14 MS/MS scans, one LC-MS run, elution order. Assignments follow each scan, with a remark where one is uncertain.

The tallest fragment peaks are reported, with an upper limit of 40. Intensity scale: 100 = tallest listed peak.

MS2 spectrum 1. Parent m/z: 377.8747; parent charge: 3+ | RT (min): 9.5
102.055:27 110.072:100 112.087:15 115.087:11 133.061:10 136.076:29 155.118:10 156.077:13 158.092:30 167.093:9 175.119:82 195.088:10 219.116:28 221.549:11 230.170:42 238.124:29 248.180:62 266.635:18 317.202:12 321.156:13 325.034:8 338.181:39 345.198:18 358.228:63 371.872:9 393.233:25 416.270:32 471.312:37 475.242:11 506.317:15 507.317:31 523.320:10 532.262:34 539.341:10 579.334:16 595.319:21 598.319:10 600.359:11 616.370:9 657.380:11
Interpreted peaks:
  175.119 y(1) +R
  338.181 y(2) +Y
  475.242 y(3) +H
  238.124 y(3) 2+
  532.262 y(4) +G
  266.635 y(4) 2+
  358.228 b(1) +(tmt)-Q
  471.312 b(2) +L
  600.359 b(3) +E
  657.380 b(4) +G
  158.092 y(1)-NH3
  321.156 y(2)-NH3
  371.872 p-H2O 3+
  167.093 internal-GH-CO
  195.088 internal-GH
  102.055 E immonium
  110.072 H immonium
  112.087 R-NH3 immonium
  136.076 Y immonium
  230.170 cleaved tag
Proposed peptides: {"(tmt)-QLEGHYR": 0.99}
Monoisotopic mass: 1130.6035 Da | Mass error: -1.1 ppm | Cleavages seen: 6 of 6

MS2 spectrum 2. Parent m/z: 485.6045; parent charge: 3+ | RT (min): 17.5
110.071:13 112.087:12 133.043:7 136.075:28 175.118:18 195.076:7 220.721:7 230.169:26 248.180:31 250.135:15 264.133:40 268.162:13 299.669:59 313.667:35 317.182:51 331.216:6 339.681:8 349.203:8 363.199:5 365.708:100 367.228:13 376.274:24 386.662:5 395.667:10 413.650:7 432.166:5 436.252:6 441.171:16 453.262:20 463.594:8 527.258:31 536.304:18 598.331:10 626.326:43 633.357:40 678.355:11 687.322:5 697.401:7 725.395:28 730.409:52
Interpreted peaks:
  376.274 y(1) +K(tmt)
  536.304 y(2) +C(cam)
  633.357 y(3) +P
  317.182 y(3) 2+
  730.409 y(4) +P
  365.708 y(4) 2+
  367.228 b(1) +(tmt)-H
  527.258 b(2) +C(cam)
  264.133 b(2) 2+
  626.326 b(3) +V
  313.667 b(3) 2+
  725.395 b(4) +V
  363.199 b(4) 2+
  598.331 a(3)
  697.401 a(4)
  110.071 H immonium
  133.043 C(cam) immonium
  230.169 cleaved tag
Proposed peptides: {"(tmt)-HC(cam)VVPPC(cam)K(tmt)": 0.99}
Monoisotopic mass: 1453.7940 Da | Mass error: -1.6 ppm | Cleavages seen: 7 of 7

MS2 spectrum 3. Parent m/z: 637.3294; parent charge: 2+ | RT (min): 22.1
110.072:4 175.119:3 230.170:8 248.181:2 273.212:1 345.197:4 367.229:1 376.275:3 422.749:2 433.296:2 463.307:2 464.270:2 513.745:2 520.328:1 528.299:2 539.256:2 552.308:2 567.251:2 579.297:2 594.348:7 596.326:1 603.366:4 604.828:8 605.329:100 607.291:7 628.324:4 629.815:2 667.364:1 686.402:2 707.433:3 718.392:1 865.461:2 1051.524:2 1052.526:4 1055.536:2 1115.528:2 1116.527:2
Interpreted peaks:
  376.275 y(1) +K(tmt)
  433.296 y(2) +G
  520.328 y(3) +S
  667.364 y(4) +M(ox)
  345.197 b(1) +(tmt)-D
  607.291 b(3) +FD
  603.366 y(4)-CH4SO
  718.392 y(5)-CH4SO
  865.461 y(6)-CH4SO
  464.270 a(2)
  579.297 a(3)
  605.329 p-CH4SO 2+
  628.324 p-H2O 2+
  230.170 cleaved tag
Proposed peptides: {"(tmt)-DFDM(ox)SGK(tmt)": 0.90}
Monoisotopic mass: 1272.6426 Da | Mass error: +1.3 ppm | Cleavages seen: 5 of 6 | Organism: Oceanidesulfovibrio marinus

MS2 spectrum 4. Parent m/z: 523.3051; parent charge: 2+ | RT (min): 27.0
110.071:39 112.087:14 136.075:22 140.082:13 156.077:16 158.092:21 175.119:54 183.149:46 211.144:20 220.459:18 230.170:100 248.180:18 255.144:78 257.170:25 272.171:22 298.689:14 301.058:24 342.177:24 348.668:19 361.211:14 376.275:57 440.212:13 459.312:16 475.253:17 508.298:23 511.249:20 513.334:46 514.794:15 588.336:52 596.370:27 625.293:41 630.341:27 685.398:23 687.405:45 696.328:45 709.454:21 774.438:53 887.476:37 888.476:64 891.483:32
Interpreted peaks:
  175.119 y(1) +R
  272.171 y(2) +P
  685.398 y(6)
  361.211 b(1) +(tmt)-M
  475.253 b(2) +N
  588.336 b(3) +L
  687.405 b(4) +V
  774.438 b(5) +S
  158.092 y(1)-NH3
  255.144 y(2)-NH3
  342.177 y(3)-NH3
  514.794 p-NH3 2+
  112.087 R-NH3 immonium
  230.170 cleaved tag
Proposed peptides: {"(tmt)-MNLVSPR": 0.99}
Monoisotopic mass: 1044.5953 Da | Mass error: +0.3 ppm | Cleavages seen: 6 of 6 | Organism: Oceanidesulfovibrio marinus

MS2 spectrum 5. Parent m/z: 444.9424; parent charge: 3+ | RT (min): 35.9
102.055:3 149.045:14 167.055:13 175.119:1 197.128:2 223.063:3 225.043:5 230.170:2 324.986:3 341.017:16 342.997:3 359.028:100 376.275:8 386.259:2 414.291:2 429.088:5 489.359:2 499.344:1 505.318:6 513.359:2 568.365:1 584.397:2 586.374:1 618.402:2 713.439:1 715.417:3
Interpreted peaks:
  376.275 y(1) +K(tmt)
  505.318 y(2) +E
  618.402 y(3) +L
  386.259 b(2) +(tmt)-GV
  499.344 b(3) +I
  586.374 b(4) +S
  715.417 b(5) +E
  568.365 b(4)-H2O
  102.055 E immonium
  230.170 cleaved tag
Proposed peptides: {"(tmt)-GVISELEK(tmt)": 0.90}
Monoisotopic mass: 1331.8066 Da | Mass error: -0.9 ppm | Cleavages seen: 6 of 7 | Organism: Oceanidesulfovibrio marinus

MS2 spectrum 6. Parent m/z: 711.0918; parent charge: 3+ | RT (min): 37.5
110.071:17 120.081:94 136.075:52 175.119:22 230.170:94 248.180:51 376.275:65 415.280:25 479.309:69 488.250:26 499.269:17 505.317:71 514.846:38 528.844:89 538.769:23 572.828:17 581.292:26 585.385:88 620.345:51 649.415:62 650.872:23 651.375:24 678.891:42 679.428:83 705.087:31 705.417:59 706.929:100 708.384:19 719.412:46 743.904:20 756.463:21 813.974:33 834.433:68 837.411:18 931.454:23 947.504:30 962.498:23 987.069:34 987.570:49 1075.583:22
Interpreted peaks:
  376.275 y(1) +K(tmt)
  505.317 y(2) +E
  620.345 y(3) +D
  719.412 y(4) +V
  834.433 y(5) +D
  962.498 y(6) +Q
  1075.583 y(7) +L
  415.280 b(3) 2+ +(tmt)-LK(tmt)E
  479.309 b(4) 2+ +Q
  528.844 b(5) 2+ +V
  585.385 b(6) 2+ +L
  649.415 b(7) 2+ +Q
  706.929 b(8) 2+ +D
  756.463 b(9) 2+ +V
  813.974 b(10) 2+ +D
  705.087 p-H2O 3+
  705.417 p-NH3 3+
  230.170 cleaved tag
Proposed peptides: {"(tmt)-LK(tmt)EQVLQDVDEK(tmt)": 0.99}
Monoisotopic mass: 2130.2505 Da | Mass error: +1.5 ppm | Cleavages seen: 9 of 11 | Organism: Oceanidesulfovibrio marinus

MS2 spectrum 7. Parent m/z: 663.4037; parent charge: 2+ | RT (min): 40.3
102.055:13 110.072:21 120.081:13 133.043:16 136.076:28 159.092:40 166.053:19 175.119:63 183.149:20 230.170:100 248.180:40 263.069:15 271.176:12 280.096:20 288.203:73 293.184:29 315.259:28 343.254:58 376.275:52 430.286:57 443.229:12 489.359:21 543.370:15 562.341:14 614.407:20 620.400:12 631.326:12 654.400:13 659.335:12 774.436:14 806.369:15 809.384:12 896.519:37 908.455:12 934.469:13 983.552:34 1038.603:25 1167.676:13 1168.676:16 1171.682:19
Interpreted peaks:
  175.119 y(1) +R
  288.203 y(2) +L
  896.519 y(8)
  983.552 y(9) +S
  343.254 b(1) +(tmt)-L
  430.286 b(2) +S
  1038.603 b(8)
  271.176 y(2)-NH3
  315.259 a(1)
  654.400 p-H2O 2+
  102.055 E immonium
  230.170 cleaved tag
Proposed peptides: {"(tmt)-LSPPATLELR": 0.90}
Monoisotopic mass: 1324.7917 Da | Mass error: +0.8 ppm | Cleavages seen: 4 of 9 | Organism: Oceanidesulfovibrio marinus

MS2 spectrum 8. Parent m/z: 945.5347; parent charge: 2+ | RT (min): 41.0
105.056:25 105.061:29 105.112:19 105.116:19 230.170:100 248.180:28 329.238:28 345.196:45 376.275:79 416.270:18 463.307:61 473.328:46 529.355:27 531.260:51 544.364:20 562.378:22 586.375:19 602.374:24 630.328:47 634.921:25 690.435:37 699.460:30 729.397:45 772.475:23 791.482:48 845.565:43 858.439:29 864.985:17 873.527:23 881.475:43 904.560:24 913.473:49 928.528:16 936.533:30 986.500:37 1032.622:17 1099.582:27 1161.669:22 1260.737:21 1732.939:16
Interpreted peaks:
  376.275 y(1) +K(tmt)
  463.307 y(2) +S
  562.378 y(3) +V
  690.435 y(5) +GA
  791.482 y(6) +T
  904.560 y(7) +I
  1032.622 y(8) +Q
  1161.669 y(9) +E
  1260.737 y(10) +V
  345.196 b(1) +(tmt)-D
  531.260 b(3) +GE
  630.328 b(4) +V
  729.397 b(5) +V
  858.439 b(6) +E
  986.500 b(7) +Q
  1099.582 b(8) +I
  544.364 y(3)-H2O
  936.533 p-H2O 2+
  230.170 cleaved tag
Proposed peptides: {"(tmt)-DGEVVEQITGAVSK(tmt)": 0.99}
Monoisotopic mass: 1889.0512 Da | Mass error: +2.0 ppm | Cleavages seen: 11 of 13 | Organism: Oceanidesulfovibrio marinus

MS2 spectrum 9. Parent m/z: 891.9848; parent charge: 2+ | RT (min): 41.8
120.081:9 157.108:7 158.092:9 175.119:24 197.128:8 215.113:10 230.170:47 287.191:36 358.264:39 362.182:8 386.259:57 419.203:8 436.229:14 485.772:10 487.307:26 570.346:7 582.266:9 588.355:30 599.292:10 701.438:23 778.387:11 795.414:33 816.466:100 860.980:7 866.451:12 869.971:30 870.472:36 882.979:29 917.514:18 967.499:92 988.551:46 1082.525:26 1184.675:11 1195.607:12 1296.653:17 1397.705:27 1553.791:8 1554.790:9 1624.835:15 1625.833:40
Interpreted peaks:
  175.119 y(1) +R
  436.229 y(4) +GFG
  599.292 y(5) +Y
  795.414 y(7) +PV
  866.451 y(8) +A
  967.499 y(9) +T
  1082.525 y(10) +D
  1195.607 y(11) +L
  1296.653 y(12) +T
  1397.705 y(13) +T
  287.191 b(1) +(tmt)-G
  386.259 b(2) +V
  487.307 b(3) +T
  588.355 b(4) +T
  701.438 b(5) +L
  816.466 b(6) +D
  917.514 b(7) +T
  988.551 b(8) +A
  1184.675 b(10) +PV
  157.108 y(1)-H2O
  158.092 y(1)-NH3
  215.113 y(2)-NH3
  362.182 y(3)-NH3
  419.203 y(4)-NH3
  582.266 y(5)-NH3
  778.387 y(7)-NH3
  570.346 b(4)-H2O
  358.264 a(2)
  882.979 p-H2O 2+
  197.128 internal-PV
  120.081 F immonium
  230.170 cleaved tag
Proposed peptides: {"(tmt)-GVTTLDTAPVYGFGR": 0.99}
Monoisotopic mass: 1781.9515 Da | Mass error: +2.0 ppm | Cleavages seen: 11 of 14 | Organism: Oceanidesulfovibrio marinus

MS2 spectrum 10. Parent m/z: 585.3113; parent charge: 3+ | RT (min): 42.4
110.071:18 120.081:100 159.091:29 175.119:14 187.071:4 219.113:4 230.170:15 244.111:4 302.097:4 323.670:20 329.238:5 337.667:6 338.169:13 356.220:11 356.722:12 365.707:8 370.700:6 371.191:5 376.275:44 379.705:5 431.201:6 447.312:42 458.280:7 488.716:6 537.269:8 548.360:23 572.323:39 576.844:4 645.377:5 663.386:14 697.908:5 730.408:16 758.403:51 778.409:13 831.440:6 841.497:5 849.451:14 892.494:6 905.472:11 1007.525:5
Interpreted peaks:
  376.275 y(1) +K(tmt)
  447.312 y(2) +A
  548.360 y(3) +T
  663.386 y(4) +D
  778.409 y(5) +D
  849.451 y(6) +A
  329.238 b(1) +(tmt)-V
  458.280 b(2) +E
  572.323 b(3) +N
  758.403 b(4) +W
  905.472 b(5) +F
  645.377 y(4)-H2O
  831.440 y(6)-H2O
  730.408 a(4)
  187.071 internal-AD
  219.113 internal-FA
  302.097 internal-ADD
  120.081 F immonium
  159.091 W immonium
  230.170 cleaved tag
Proposed peptides: {"(tmt)-VENWFADDTAK(tmt)": 0.99}
Monoisotopic mass: 1752.9088 Da | Mass error: +1.8 ppm | Cleavages seen: 10 of 10 | Organism: Oceanidesulfovibrio marinus

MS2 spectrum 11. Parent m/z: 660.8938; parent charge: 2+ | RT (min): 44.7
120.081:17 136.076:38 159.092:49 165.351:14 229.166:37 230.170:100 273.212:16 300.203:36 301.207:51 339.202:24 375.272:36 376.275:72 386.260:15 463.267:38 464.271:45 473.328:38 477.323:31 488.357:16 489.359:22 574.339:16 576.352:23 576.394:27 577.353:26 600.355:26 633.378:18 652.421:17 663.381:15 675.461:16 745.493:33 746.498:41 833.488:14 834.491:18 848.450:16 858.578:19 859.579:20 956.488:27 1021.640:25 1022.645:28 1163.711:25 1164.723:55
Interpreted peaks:
  376.275 y(1) +K(tmt)
  473.328 y(2) +P
  386.260 b(2) +(tmt)-GV
  848.450 b(5) +FEW
  120.081 F immonium
  159.092 W immonium
  230.170 cleaved tag
Proposed peptides: {"(tmt)-GVFEWPK(tmt)": 0.55}

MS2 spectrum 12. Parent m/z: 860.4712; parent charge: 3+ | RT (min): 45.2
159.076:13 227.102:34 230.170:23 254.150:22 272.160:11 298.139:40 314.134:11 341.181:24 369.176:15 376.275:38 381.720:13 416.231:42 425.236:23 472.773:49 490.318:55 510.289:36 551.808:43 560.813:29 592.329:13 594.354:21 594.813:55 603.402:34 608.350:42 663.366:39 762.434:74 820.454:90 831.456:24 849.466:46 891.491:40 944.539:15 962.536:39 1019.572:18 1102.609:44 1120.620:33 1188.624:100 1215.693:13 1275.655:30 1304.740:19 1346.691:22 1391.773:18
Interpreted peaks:
  376.275 y(1) +K(tmt)
  490.318 y(2) +N
  603.402 y(3) +L
  820.454 y(5) +GC(cam)
  891.491 y(6) +A
  1188.624 y(9) +PEA
  594.813 y(9) 2+
  1275.655 y(10) +S
  1346.691 y(11) +A
  592.329 b(3) +(tmt)-YQA
  663.366 b(4) +A
  762.434 b(5) +V
  849.466 b(6) +S
  1019.572 b(8) +LG
  1120.620 b(9) +T
  1304.740 b(11) +IA
  1391.773 b(12) +S
  831.456 b(6)-H2O
  944.539 b(7)-H2O
  1102.609 b(9)-H2O
  1215.693 b(10)-H2O
  159.076 internal-GT
  227.102 internal-PE
  254.150 internal-LGT-H2O
  272.160 internal-LGT
  298.139 internal-PEA
  314.134 internal-SPE
  369.176 internal-PEAA
  230.170 cleaved tag
Proposed peptides: {"(tmt)-YQAAVSLGTIASPEAAGC(cam)LNK(tmt)": 0.99}
Monoisotopic mass: 2578.3831 Da | Mass error: +3.4 ppm | Cleavages seen: 14 of 20 | Organism: Oceanidesulfovibrio marinus

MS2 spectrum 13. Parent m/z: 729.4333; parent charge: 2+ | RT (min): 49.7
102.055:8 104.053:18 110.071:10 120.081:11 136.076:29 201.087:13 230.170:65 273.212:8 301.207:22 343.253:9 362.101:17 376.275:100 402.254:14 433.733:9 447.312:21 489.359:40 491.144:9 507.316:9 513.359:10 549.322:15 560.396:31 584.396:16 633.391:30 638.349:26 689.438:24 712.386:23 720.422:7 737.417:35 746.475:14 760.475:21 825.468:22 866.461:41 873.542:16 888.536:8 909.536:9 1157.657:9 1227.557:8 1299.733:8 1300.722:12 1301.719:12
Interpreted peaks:
  376.275 y(1) +K(tmt)
  447.312 y(2) +A
  633.391 y(3) +W
  746.475 y(4) +I
  909.536 y(5) +Y
  1157.657 y(7) +TF
  301.207 b(1) +(tmt)-A
  402.254 b(2) +T
  549.322 b(3) +F
  712.386 b(4) +Y
  825.468 b(5) +I
  273.212 a(1)
  720.422 p-H2O 2+
  120.081 F immonium
  136.076 Y immonium
  230.170 cleaved tag
Proposed peptides: {"(tmt)-ATFYIWAK(tmt)": 0.99}
Monoisotopic mass: 1456.8484 Da | Mass error: +2.5 ppm | Cleavages seen: 7 of 7 | Organism: Oceanidesulfovibrio marinus
Likely interfering peptide: (tmt)-GFGFVEMDDAGAAEAIK(tmt), 3+, precursor 729.38. Ions: y(2) 489.359, y(3) 560.396, b(4) 638.349, y(4) 689.438, b(5) 737.417, y(5) 760.475, b(6) 866.461, y(7) 888.536, b(9) 1227.557

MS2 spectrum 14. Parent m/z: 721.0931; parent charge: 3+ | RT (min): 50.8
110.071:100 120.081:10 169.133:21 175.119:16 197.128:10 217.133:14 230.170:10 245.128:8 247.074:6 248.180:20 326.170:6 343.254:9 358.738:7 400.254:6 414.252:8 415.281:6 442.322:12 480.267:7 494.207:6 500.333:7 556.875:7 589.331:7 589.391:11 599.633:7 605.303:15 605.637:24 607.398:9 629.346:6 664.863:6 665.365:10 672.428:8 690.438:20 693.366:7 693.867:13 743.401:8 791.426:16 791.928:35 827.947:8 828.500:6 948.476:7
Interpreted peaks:
  175.119 y(1) +R
  589.331 y(5)
  948.476 y(8) +PFD
  358.738 b(2) 2+ +(tmt)-K(tmt)E
  415.281 b(3) 2+ +I
  500.333 b(5) 2+ +LG
  556.875 b(6) 2+ +L
  607.398 b(7) 2+ +T
  120.081 F immonium
  230.170 cleaved tag
Proposed peptides: {"(tmt)-K(tmt)EILGLTPFDLATER": 0.90}
Monoisotopic mass: 2160.2560 Da | Mass error: +0.7 ppm | Cleavages seen: 7 of 14

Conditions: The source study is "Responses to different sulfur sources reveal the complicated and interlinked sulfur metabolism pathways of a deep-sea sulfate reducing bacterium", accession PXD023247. The sample comes from Oceanidesulfovibrio marinus. The sample: run type: fraction series; strain: CS1; material: cells. Enzyme: trypsin. Tandem mass spectra were obtained on Q Exactive Plus by means of HCD fragmentation.